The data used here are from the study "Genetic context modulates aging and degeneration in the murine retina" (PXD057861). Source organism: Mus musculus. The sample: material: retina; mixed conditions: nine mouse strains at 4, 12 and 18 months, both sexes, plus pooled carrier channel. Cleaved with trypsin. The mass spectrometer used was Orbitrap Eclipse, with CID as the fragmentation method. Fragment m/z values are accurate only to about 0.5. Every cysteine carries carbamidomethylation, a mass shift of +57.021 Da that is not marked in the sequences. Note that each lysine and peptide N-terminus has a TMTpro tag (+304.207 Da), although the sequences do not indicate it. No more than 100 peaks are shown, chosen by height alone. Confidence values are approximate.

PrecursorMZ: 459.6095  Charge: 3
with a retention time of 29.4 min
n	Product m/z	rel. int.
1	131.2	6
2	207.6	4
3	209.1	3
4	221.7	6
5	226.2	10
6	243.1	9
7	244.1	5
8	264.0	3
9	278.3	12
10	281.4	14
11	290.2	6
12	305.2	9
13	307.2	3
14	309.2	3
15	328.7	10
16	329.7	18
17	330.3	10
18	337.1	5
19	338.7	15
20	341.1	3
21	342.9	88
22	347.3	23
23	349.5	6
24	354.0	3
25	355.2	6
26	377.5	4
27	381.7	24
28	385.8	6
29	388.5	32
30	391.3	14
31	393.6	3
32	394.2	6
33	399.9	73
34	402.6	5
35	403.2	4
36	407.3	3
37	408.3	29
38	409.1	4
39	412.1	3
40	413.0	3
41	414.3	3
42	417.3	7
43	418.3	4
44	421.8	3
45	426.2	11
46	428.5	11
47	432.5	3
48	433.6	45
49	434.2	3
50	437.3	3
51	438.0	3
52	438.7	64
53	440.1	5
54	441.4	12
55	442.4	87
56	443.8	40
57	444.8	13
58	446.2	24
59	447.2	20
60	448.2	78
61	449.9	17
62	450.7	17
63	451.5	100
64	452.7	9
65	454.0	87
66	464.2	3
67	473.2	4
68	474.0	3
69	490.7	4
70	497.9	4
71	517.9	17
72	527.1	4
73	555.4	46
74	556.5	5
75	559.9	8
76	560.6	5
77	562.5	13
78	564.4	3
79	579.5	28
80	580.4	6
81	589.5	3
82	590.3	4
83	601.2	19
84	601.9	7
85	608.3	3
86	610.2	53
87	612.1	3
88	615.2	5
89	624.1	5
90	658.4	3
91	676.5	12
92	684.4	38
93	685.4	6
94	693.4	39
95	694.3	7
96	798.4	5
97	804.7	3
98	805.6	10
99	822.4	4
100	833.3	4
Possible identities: {"HIENGAK": 0.50, "PAPNNQK": 0.40}
Another sequence also explains some of the peaks.
Precursor neutral mass: 1375.807 Da
Interpreted peaks, assuming the first: 278.3 b2^2, 342.9 b3^2, 347.3 y4^2, 399.9 b4^2, 428.5 b5^2, 442.4 b1, 451.5 y1, 454.0 precursor-H2O^3, 555.4 b2, 556.5 b2 isotope, 579.5 y3, 580.4 y3 isotope, 684.4 b3, 685.4 b3 isotope, 693.4 y4, 694.3 y4 isotope